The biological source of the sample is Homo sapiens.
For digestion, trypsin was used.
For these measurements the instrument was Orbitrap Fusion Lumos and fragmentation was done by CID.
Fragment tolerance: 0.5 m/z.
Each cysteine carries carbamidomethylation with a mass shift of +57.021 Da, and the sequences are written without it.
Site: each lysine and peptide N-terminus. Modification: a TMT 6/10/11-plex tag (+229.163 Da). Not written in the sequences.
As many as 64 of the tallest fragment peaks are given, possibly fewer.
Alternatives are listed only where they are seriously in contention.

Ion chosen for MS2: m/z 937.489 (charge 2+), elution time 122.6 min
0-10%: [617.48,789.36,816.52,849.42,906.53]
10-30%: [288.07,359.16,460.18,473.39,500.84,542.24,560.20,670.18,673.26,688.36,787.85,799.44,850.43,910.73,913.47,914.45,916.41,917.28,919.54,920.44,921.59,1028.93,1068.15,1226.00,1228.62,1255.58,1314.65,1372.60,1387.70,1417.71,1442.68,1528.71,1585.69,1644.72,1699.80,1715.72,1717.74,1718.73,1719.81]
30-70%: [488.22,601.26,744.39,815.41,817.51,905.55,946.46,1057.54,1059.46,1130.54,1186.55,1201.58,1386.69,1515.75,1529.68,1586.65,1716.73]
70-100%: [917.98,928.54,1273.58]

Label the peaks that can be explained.
560.20,y4
673.26,y5
744.39,y6
815.41,y7
1057.54,y9
1186.55,y10
1273.58,y11
1386.69,y12
1515.75,y13
359.16,b1
488.22,b2
601.26,b3
688.36,b4
817.51,b5
946.46,b6
1059.46,b7
1130.54,b8
1201.58,b9
1314.65,b10
1442.68,b11
1699.80,b13
542.24,y4-18
1255.58,y11-18
670.18,b4-18
799.44,b5-18
460.18,a2
789.36,a5
816.52,y7 isotope
1387.70,y12 isotope

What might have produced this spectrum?
EELSEEIAALQQER
P(correct): 99%

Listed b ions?
b1, b2, b3, b4, b5, b6, b7, b8, b9, b10, b11 and b13.

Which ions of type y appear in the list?
y4, y5, y6, y7, y9, y10, y11, y12 and y13.

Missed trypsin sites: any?
No.

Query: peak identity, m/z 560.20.
m/z: 560.20 | Ion: y4 | Description: the last 4 residues (QQER), charge 1+